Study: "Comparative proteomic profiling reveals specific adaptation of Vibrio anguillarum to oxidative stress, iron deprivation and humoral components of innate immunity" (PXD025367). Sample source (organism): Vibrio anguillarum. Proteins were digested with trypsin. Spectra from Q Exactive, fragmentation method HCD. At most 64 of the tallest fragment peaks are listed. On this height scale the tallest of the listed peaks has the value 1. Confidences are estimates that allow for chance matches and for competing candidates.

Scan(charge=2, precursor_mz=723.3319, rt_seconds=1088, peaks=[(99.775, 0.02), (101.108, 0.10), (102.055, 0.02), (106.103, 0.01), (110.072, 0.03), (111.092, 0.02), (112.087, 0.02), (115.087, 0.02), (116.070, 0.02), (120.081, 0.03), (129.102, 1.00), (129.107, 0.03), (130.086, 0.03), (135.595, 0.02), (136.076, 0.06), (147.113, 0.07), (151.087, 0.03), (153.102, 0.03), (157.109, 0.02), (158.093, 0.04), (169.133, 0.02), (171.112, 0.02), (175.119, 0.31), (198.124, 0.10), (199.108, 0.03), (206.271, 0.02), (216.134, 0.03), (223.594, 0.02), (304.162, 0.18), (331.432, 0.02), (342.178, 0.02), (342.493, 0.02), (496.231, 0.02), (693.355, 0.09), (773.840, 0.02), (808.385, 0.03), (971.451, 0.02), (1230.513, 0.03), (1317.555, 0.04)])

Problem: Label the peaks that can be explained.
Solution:
- 175.119: y1 +R
- 304.162: y2 +E
- 693.355: y5 +FLE
- 808.385: y6 +D
- 971.451: y7 +Y
- 1230.513: y10 +GSD
- 1317.555: y11 +S
- 216.134: b2 +KS
- 157.109: y1-18
- 158.093: y1-17
- 198.124: b2-18
- 199.108: b2-17
- 342.178: b4-18
- 101.108: a1
- 102.055: imm. E
- 112.087: imm. R-17
- 120.081: imm. F
- 136.076: imm. Y

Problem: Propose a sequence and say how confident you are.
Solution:
#1 KSGSDYDFLEER (99%)

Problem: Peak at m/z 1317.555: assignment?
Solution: m/z 1317.555: y11, the last 11 residues (SGSDYDFLEER), charge 1+.